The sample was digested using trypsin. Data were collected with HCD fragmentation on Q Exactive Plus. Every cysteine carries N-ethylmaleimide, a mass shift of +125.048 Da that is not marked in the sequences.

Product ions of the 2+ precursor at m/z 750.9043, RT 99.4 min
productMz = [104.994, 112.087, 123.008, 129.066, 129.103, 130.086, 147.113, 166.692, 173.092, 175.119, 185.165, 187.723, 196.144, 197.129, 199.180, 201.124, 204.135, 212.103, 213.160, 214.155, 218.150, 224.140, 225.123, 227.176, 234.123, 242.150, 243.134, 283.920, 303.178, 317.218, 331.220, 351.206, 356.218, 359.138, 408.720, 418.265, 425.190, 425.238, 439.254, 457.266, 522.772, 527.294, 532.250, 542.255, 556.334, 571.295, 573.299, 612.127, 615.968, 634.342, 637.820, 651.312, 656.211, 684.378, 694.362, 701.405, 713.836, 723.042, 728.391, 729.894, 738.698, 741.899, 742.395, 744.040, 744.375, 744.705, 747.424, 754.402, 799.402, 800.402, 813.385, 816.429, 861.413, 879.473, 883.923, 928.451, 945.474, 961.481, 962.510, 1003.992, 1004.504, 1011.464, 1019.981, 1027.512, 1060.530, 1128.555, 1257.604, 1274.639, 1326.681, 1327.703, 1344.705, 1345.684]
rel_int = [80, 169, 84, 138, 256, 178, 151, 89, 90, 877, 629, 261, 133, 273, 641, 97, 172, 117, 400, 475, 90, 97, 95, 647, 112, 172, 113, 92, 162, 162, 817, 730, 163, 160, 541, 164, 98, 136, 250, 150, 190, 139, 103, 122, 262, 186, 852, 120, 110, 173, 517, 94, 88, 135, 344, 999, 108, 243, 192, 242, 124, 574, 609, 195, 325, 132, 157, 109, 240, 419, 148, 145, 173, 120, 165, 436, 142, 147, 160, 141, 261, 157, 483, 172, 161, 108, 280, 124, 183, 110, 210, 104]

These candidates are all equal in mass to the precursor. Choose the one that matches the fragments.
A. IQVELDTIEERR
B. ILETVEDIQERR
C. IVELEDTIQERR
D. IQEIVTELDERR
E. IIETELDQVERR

B - ILETVEDIQERR.

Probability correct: 0.99
Assigned peaks:
ion	m/z
Imm-R-NH3	112.09
y1	175.12
a2	199.18
int. TV	201.12
int. IQ-CO	214.16
int. LE-H2O	225.12
b2	227.18
int. IQ	242.15
int. LE	243.13
y2	331.22
b3	356.22
y6(2+)	408.72
b4-H2O	439.25
b4	457.27
y8(2+)	522.77
int. IQER	527.29
b5	556.33
y4-NH3	571.30
y9(2+)	573.30
y10(2+)	637.82
y5-NH3	684.38
y11(2+)	694.36
y5	701.41
prec-H2O(2+)	741.90
prec-NH3(2+)	742.40
y6-NH3	799.40
b7	800.40
y6	816.43
y7-NH3	928.45
y7	945.47
y8-NH3	1027.51
y9-NH3	1128.56
y10-NH3	1257.60
y10	1274.64
b11	1326.68